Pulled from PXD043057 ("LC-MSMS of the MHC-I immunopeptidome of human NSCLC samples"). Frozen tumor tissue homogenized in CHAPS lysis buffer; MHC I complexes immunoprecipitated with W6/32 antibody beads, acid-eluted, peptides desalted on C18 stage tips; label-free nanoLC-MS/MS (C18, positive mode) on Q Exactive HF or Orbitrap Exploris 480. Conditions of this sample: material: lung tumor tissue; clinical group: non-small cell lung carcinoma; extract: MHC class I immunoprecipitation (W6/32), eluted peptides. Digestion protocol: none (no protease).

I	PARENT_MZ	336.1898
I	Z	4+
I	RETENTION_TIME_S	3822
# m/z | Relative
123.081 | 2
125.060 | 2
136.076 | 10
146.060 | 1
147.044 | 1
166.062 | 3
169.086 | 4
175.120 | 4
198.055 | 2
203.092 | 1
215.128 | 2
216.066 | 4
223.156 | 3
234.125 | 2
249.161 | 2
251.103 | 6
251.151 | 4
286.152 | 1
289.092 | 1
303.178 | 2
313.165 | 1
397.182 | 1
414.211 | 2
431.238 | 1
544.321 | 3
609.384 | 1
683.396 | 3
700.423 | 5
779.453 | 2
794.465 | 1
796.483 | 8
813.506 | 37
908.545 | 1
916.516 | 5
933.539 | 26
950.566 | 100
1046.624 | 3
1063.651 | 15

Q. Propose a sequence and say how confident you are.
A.
1. DYIHIRIQQR [0.99]

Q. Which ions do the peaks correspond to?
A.
- immonium Y, 136.08
- y1, 175.12
- internal IH-28, 223.16
- a2, 251.10
- internal IH, 251.15
- y2-17, 286.15
- y2, 303.18
- y3-17, 414.21
- y3, 431.24
- y4, 544.32
- y5-17, 683.40
- y5, 700.42
- y6-17, 796.48
- y6, 813.51
- y7-17, 933.54
- y7, 950.57
- y8-17, 1046.62
- y8, 1063.65

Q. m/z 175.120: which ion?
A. The signal at m/z 175.120 is annotated y1: the last residue (R), charge 1+.

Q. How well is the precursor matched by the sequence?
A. The computed m/z is 336.1901; the error is therefore -0.9 ppm.